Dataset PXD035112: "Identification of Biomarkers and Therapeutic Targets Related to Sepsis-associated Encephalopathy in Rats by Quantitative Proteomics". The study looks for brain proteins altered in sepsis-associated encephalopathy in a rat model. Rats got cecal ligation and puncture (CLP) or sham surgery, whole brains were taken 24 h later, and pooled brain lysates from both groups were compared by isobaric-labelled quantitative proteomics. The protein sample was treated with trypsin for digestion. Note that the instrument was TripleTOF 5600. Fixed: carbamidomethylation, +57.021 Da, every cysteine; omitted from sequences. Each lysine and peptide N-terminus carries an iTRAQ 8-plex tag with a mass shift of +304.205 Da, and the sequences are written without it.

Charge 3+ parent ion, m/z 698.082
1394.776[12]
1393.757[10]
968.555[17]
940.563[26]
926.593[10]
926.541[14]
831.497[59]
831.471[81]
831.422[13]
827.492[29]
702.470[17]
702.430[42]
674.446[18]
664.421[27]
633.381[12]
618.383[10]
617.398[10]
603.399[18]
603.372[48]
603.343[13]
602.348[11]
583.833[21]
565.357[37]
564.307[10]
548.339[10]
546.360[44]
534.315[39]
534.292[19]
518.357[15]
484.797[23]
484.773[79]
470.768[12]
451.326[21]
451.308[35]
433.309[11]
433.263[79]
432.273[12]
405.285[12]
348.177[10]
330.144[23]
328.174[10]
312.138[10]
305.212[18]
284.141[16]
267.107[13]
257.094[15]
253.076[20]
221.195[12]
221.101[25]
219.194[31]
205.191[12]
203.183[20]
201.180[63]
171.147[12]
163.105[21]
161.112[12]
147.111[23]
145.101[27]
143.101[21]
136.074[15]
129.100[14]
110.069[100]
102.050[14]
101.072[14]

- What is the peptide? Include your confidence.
  QIGVEHVVVYVNK
Posterior probability: 0.99

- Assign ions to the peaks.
  101.07 = imm Q, 110.07 = imm H, 136.07 = imm Y, 267.11 = EH internal, 305.21 = tag ion, 433.26 = b1+, 433.31 = y1-H2O+, 451.33 = y1+, 484.77 = b6++, 518.36 = a2+, 534.32 = b7++, 546.36 = b2+, 548.34 = y2-NH3+, 565.36 = y2+, 603.37 = b3+, 633.38 = b9++, 664.42 = y3+, 827.49 = y4+, 831.50 = b5+, 968.56 = b6+

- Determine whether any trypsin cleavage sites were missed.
  Missed sites: 0.

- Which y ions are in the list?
  y1, y2, y3 and y4.